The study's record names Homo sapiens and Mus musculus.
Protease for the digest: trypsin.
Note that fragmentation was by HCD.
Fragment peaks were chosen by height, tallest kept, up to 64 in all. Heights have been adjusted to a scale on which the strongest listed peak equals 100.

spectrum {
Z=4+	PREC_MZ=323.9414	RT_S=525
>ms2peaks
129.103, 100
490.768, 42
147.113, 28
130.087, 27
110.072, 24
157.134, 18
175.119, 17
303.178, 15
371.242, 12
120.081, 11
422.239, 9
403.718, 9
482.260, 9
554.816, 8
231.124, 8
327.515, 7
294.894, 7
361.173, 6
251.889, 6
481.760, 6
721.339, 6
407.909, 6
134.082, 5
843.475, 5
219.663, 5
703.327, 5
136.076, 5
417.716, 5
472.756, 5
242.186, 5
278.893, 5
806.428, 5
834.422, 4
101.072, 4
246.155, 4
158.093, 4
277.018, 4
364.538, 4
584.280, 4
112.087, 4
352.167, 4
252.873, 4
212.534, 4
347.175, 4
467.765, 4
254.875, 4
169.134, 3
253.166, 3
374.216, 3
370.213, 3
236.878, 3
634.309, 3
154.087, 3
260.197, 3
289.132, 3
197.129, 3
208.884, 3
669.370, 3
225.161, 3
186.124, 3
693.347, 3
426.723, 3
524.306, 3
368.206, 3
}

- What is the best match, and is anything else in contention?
  #1 ALKHERPNSIK: very strong, 99%

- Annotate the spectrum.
  - 110.072: H immonium
- 112.087: R-NH3 immonium
- 129.103: y1-H2O
- 130.087: y1-NH3
- 147.113: y1
- 157.134: a2
- 242.186: y2-H2O
- 260.197: y2
- 327.515: y8³⁺
- 368.206: int RPN
- 370.213: y9³⁺
- 407.909: y10³⁺
- 422.239: y7²⁺
- 481.760: y8-H2O²⁺
- 482.260: y8-NH3²⁺
- 490.768: y8²⁺
- 554.816: y9²⁺
- 843.475: y7

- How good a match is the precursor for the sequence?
  Error +0.3 ppm vs. calculated m/z 323.9413.

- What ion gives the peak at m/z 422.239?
  m/z 422.239 is identified as y7²⁺, representing the last 7 residues (ERPNSIK), charge 2+.

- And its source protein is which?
  Sacsin (SACS, Q9NZJ4, Homo sapiens), residues 340 to 350; it is shared, with other genes numbering 1.